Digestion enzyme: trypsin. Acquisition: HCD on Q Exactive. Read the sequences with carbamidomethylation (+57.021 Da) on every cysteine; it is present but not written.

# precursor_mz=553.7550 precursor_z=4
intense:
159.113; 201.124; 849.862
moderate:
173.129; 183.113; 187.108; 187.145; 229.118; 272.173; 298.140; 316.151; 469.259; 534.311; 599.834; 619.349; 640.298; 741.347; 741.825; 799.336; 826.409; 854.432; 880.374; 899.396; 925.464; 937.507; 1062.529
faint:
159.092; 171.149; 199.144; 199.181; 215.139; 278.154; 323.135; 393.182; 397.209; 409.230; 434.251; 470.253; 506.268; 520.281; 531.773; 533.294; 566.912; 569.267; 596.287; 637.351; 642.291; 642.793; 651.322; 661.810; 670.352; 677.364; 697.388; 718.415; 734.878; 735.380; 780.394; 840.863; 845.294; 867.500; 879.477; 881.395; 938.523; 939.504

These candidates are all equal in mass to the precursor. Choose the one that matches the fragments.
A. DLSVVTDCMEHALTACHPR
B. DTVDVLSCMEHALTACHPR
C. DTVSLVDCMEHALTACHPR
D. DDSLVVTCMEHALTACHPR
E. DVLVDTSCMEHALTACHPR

Best fit: A

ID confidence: 99%
Marked peaks: 272.173 -> y2, 409.230 -> y3, 569.267 -> y4, 640.298 -> y5, 741.347 -> y6, 854.432 -> y7, 925.464 -> y8, 1062.529 -> y9, 531.773 -> y9 2+, 596.287 -> y10 2+, 661.810 -> y11 2+, 741.825 -> y12 2+, 799.336 -> y13 2+, 849.862 -> y14 2+, 566.912 -> y14 3+, 899.396 -> y15 2+, 229.118 -> b2, 316.151 -> b3, 840.863 -> y14-H2O 2+, 298.140 -> b3-H2O, 397.209 -> b4-H2O, 201.124 -> a2, 159.113 -> internal-SV-CO, 171.149 -> internal-VV-CO, 187.108 -> internal-SV, 187.145 -> internal-LT-CO, 199.144 -> internal-VV, 215.139 -> internal-LT